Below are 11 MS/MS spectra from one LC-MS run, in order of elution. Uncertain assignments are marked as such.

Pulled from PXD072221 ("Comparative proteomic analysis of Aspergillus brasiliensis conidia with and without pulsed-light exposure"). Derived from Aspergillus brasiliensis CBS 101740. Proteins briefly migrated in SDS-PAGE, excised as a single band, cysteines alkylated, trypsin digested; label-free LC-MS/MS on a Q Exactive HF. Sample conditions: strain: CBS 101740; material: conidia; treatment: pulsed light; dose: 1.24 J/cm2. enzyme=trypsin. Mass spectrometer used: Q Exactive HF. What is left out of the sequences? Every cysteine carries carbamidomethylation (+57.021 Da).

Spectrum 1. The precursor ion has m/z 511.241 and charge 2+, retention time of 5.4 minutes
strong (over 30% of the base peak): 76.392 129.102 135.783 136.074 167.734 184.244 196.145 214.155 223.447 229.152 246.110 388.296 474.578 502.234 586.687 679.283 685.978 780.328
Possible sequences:
- QLTSQCER | good, 90%
Mods: only the fixed ones
Chemical formula: C39H68N14O16S
Calculated monoisotopic mass: 1020.4658 Da
Intensity explained: 30%
Fragment ions:
679.283,y(5)
780.328,y(6)
214.155,a(2)
502.234,precursor-H2O++

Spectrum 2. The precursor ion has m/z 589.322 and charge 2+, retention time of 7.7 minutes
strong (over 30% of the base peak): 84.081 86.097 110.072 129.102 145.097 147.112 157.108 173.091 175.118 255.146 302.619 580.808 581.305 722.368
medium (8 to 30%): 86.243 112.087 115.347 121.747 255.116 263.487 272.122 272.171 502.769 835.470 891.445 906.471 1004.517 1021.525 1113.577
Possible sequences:
- RWLHQANPR | firm, 99%
Mods: none
Chemical formula: C52H80N20O12
Calculated monoisotopic mass: 1176.6265 Da
Intensity explained: 51%
Fragment ions:
175.118,y(1)
272.171,y(2)
722.368,y(6)
835.470,y(7)
1021.525,y(8)
906.471,b(7)
157.108,y(1)-H2O
255.146,y(2)-NH3
1004.517,y(8)-NH3
580.808,precursor-NH3++
86.097,imm L/I
110.072,imm H
112.087,imm R-NH3
581.305,precursor-NH3++ M+1

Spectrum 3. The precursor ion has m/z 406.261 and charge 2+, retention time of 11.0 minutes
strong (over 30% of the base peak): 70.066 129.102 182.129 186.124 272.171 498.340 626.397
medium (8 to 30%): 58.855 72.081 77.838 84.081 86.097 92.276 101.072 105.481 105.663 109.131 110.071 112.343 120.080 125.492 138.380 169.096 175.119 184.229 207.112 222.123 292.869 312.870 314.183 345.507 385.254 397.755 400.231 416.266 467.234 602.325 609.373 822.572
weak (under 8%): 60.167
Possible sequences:
- GKQLLPR | firm, 99%
Mods: none
Chemical formula: C36H66N12O9
Calculated monoisotopic mass: 810.5076 Da
Intensity explained: 46%
Fragment ions:
175.119,y(1)
272.171,y(2)
385.254,y(3)
498.340,y(4)
626.397,y(5)
186.124,b(2)
314.183,b(3)
609.373,y(5)-NH3
169.096,b(2)-NH3
70.066,imm P
84.081,imm K-NH3
86.097,imm L/I
101.072,imm Q

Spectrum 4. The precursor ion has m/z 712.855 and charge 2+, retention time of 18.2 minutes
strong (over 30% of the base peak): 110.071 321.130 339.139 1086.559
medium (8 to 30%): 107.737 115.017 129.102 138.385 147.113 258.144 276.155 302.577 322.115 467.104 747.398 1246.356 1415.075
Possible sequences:
- SNHPEIQETIEK | good, 90%
Mods: none
Chemical formula: C60H97N17O23
Calculated monoisotopic mass: 1423.6943 Da
Intensity explained: 77%
Fragment ions:
147.113,y(1)
276.155,y(2)
747.398,y(6)
1086.559,y(9)
339.139,b(3)
129.102,y(1)-H2O
258.144,y(2)-H2O
321.130,b(3)-H2O
322.115,b(3)-NH3
110.071,imm H

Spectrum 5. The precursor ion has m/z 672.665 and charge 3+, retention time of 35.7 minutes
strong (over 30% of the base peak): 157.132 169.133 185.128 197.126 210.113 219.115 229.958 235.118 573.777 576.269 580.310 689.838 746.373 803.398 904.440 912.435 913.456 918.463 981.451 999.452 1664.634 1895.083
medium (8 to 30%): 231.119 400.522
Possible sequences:
- M(ox)VAEGHTVASLTGGIEGSQR | good, 85%
- anything else | speculative, 15%
Mods: oxidation on M1
Chemical formula: C82H138N26O31S
Calculated monoisotopic mass: 2014.9742 Da
Intensity explained: 35%
Fragment ions:
576.269,y(5)
746.373,y(7)
803.398,y(8)
904.440,y(9)
999.452,b(10)
981.451,b(10)-H2O
219.115,a(2)

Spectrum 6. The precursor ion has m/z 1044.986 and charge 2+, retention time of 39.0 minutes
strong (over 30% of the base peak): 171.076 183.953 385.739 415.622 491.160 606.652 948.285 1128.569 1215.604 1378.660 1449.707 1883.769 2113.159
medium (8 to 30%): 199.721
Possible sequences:
- EYM(ox)SIAYSPTQNQGAASVR | tentative, 60%
- anything else | tentative, 40%
Fragment ions:
1128.569,y(11)
1215.604,y(12)
1378.660,y(13)
1449.707,y(14)

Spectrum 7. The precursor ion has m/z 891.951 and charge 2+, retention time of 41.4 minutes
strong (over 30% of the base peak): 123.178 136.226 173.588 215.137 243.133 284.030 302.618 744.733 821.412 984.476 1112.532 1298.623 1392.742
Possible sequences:
- ELIESVQYPVDHPEK | good, 90%
Mods: none
Chemical formula: C80H123N19O27
Calculated monoisotopic mass: 1781.8836 Da
Intensity explained: 52%
Fragment ions:
821.412,y(7)
984.476,y(8)
1112.532,y(9)
1298.623,y(11)
243.133,b(2)
215.137,a(2)

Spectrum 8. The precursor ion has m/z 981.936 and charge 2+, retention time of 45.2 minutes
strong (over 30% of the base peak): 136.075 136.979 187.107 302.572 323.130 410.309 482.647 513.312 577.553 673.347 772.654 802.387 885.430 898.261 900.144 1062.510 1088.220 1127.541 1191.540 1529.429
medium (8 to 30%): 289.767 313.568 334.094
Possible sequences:
- SVYSSTM(ox)ELM(ox)ECPQIR | good, 90%
Mods: oxidation on M7 and oxidation on M10
Chemical formula: C80H131N21O30S3
Calculated monoisotopic mass: 1961.8533 Da
Intensity explained: 42%
Fragment ions:
513.312,y(4)
673.347,y(5)
802.387,y(6)
1062.510,y(8)
1191.540,y(9)
187.107,b(2)
136.075,imm Y

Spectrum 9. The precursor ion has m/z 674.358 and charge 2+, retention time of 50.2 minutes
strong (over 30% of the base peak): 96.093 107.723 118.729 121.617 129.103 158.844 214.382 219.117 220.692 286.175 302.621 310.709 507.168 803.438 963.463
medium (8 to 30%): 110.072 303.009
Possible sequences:
- TALVCPPTIYGR | good, 90%
Mods: only the fixed ones
Chemical formula: C60H98N16O17S
Calculated monoisotopic mass: 1346.7017 Da
Intensity explained: 28%
Fragment ions:
803.438,y(7)
963.463,y(8)
286.175,b(3)

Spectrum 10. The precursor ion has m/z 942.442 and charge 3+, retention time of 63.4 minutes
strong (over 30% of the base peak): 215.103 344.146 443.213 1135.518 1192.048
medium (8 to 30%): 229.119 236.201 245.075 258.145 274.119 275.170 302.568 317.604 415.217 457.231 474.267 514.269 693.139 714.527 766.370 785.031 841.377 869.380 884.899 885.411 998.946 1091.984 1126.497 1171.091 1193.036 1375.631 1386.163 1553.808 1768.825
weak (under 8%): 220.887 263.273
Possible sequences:
- VDEVISWLDSNQTAEKDEYEAQQK | good, 90%
Mods: none
Chemical formula: C121H185N31O47
Calculated monoisotopic mass: 2824.3039 Da
Intensity explained: 74%
Fragment ions:
275.170,y(2)
474.267,y(4)
766.370,y(6)
841.377,y(14)++
1768.825,y(15)
884.899,y(15)++
998.946,y(17)++
1091.984,y(18)++
1135.518,y(19)++
1192.048,y(20)++
215.103,b(2)
344.146,b(3)
443.213,b(4)
258.145,y(2)-NH3
1126.497,y(19)-H2O++
415.217,a(4)
229.119,internal EV
245.075,internal DE
274.119,internal SW
457.231,internal DEVI

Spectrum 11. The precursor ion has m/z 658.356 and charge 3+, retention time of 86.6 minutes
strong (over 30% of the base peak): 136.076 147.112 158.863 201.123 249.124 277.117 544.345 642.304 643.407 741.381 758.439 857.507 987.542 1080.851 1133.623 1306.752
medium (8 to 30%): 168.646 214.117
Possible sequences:
- AGEAALEVVFEVDVNGILK | good, 90%
Mods: none
Chemical formula: C89H145N21O29
Calculated monoisotopic mass: 1972.0517 Da
Intensity explained: 68%
Fragment ions:
147.112,y(1)
544.345,y(5)
643.407,y(6)
758.439,y(7)
857.507,y(8)
1133.623,y(10)
642.304,b(7)
741.381,b(8)
214.117,internal VN
249.124,internal FE-CO
277.117,internal FE